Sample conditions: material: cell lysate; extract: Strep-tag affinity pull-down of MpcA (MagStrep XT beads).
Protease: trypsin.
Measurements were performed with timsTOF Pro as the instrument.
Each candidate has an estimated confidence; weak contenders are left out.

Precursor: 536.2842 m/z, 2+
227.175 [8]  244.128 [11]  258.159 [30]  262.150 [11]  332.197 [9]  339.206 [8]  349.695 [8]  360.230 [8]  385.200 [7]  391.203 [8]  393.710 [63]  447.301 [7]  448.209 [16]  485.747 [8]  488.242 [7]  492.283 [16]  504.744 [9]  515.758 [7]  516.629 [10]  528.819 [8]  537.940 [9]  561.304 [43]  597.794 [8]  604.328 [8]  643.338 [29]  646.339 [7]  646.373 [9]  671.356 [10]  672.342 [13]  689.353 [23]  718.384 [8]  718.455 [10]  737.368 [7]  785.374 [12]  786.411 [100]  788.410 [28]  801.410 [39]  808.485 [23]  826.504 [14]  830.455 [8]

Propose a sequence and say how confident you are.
{"WVPQLADSR": "confident, 99%"}

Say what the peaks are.
| m/z | ion |
|---|---|
| 258.159 | a2+ |
| 262.150 | y2+ |
| 385.200 | y7-NH3++ |
| 393.710 | y7++ |
| 448.209 | y4+ |
| 561.304 | y5+ |
| 671.356 | y6-H2O+ |
| 672.342 | y6-NH3+ |
| 689.353 | y6+ |
| 786.411 | y7+ |

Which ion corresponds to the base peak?
m/z 786.411 is identified as y7+, representing the last 7 residues (PQLADSR), charge 1+.

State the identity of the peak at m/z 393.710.
Ion: y7++. m/z: 393.710. Corresponds to the last 7 residues (PQLADSR), charge 2+.

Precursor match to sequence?
Compared with the calculated m/z (536.2827), the error amounts to +2.8 ppm.